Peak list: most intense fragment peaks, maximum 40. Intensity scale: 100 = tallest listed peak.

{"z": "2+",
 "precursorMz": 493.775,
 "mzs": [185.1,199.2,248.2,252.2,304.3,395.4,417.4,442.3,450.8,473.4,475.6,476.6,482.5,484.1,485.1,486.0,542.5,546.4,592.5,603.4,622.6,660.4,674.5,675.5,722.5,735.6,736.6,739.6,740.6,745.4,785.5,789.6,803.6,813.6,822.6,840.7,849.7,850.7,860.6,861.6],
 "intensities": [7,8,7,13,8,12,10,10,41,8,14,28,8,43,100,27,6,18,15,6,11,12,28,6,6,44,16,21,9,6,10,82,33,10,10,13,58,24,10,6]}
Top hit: HNLQVFTK
Confidence in the match: 99%
Formula: C45H71N13O12; Theoretical neutral mass: 985.5345 Da; Intensity explained: 45%; Bonds covered: 6 of 7; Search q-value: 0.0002; Organism: Selaginella moellendorffii
Fragment ions: 485.1 [p-H2O(2+)] | 849.7 [y7] | 735.6 [y6] | 850.7 [y7 M+1] | 739.6 [b6] | 736.6 [y6 M+1] | 592.5 [b5] | 252.2 [b2] | 840.7 [b7] | 395.4 [y3] | 622.6 [y5] | 822.6 [b7-H2O] | 740.6 [b6 M+1] | 248.2 [y2] | 722.5 [b6-NH3]

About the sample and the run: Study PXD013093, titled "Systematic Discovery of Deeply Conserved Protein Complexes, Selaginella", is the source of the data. Origin (species): Selaginella moellendorffii. Sample conditions: run type: fraction series; material: green tissue; extract: native protein extract, size exclusion chromatography; fraction: SEC fraction 12. Digestion: trypsin. Instrument for these spectra: Orbitrap Fusion Lumos. The fragment scans are low resolution (about ±0.5 m/z).